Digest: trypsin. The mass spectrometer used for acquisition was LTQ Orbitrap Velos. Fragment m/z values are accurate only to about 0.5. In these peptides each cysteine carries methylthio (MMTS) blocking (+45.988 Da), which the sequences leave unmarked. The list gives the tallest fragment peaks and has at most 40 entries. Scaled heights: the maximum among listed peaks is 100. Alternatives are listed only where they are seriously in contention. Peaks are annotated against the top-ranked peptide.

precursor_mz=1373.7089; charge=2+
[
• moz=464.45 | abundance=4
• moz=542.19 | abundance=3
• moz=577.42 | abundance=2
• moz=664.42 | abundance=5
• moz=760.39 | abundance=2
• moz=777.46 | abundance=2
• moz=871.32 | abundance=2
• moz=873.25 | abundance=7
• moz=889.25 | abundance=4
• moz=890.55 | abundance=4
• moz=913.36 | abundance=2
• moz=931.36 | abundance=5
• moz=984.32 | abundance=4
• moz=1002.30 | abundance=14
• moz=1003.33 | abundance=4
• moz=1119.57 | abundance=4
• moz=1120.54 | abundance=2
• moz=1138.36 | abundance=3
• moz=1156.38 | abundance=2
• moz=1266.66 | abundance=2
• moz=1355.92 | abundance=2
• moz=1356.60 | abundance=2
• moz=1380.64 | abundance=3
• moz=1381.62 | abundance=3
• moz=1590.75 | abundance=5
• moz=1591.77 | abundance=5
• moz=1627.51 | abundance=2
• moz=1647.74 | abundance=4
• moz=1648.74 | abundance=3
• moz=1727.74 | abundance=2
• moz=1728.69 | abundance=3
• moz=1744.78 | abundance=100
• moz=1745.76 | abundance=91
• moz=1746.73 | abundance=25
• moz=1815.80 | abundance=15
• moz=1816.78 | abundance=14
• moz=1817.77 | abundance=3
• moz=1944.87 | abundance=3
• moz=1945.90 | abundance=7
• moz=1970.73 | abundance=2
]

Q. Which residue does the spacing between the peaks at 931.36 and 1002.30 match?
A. A residue mass of 71.04, that of alanine (A), matches the observed gap of 70.94.

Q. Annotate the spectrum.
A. y5 at 577.42, y6 +S at 664.42, y7 +L at 777.46, y8 +L at 890.55, y10 +TQ at 1119.57, y11 +F at 1266.66, y12 +N at 1380.64, y14 +PI at 1590.75, y15 +G at 1647.74, y16 +P at 1744.78, y17 +A at 1815.80, y18 +E at 1944.87, b8 at 931.36, b9 +A at 1002.30, b11 +PG at 1156.38, b15 at 1627.51, b16 +T at 1728.69, y7-NH3 at 760.39, y16-NH3 at 1727.74, b5-H2O at 542.19, b8-H2O at 913.36, b9-H2O at 984.32, b11-H2O at 1138.36, b9 M+1 at 1003.33, y10 M+1 at 1120.54, y12 M+1 at 1381.62, y14 M+1 at 1591.77, y15 M+1 at 1648.74, y16 M+1 at 1745.76, y17 M+1 at 1816.78

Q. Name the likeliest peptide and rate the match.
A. ELDAMLEEAPGPINFTQLLSLFAAR
ID confidence: 0.99
Competing matches: none

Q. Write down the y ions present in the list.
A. y5, y6, y7, y8, y10, y11, y12, y14, y15, y16, y17 and y18.

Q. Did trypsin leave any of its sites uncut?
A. Count: 0.